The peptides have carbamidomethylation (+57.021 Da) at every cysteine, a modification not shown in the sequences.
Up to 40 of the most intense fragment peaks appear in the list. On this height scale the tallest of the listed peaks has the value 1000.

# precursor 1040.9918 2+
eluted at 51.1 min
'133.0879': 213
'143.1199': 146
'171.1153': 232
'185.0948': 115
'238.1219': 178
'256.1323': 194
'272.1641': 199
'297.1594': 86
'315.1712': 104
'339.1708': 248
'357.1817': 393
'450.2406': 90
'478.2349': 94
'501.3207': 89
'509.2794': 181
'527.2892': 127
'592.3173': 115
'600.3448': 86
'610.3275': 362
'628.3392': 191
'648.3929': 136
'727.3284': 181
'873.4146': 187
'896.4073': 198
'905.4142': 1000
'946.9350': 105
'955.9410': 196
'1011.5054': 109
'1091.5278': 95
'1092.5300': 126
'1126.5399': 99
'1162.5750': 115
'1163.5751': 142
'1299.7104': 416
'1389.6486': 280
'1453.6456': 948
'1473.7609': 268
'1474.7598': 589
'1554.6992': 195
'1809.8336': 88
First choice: GLTPSATPDDDTM(+15.99)DFNRVL [fairly confident, 90%]
Modifications: oxidation on M13 | Elemental formula: C87H137N23O34S | Matched intensity: 70% | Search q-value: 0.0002 | Species: Carnobacterium divergens | Neutral mass: 2079.969 Da
Peak identities:
501.32  y(4)+
648.39  y(5)+
1011.51  y(8)+
1126.54  y(9)+
1453.65  y(12)+
727.33  y(12)++
1554.70  y(13)+
1809.83  y(16)+
905.41  y(16)++
955.94  y(17)++
171.12  b(2)+
272.16  b(3)+
527.29  b(6)+
628.34  b(7)+
1389.65  y(12)-CH4SO+
873.41  y(16)-CH4SO++
896.41  y(16)-H2O++
946.94  y(17)-H2O++
509.28  b(6)-H2O+
610.33  b(7)-H2O+
143.12  a(2)+
600.34  a(7)+
185.09  int(PS)
238.12  int(PSA-H2O)
256.13  int(PSA)
357.18  int(TPSA)

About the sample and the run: Conditions of this sample: material: bacterial cells; medium: meat simulation medium; time: exponential growth phase. Enzymatic digestion was performed using trypsin. The mass spectrometer used was Q Exactive HF-X, with HCD as the fragmentation method.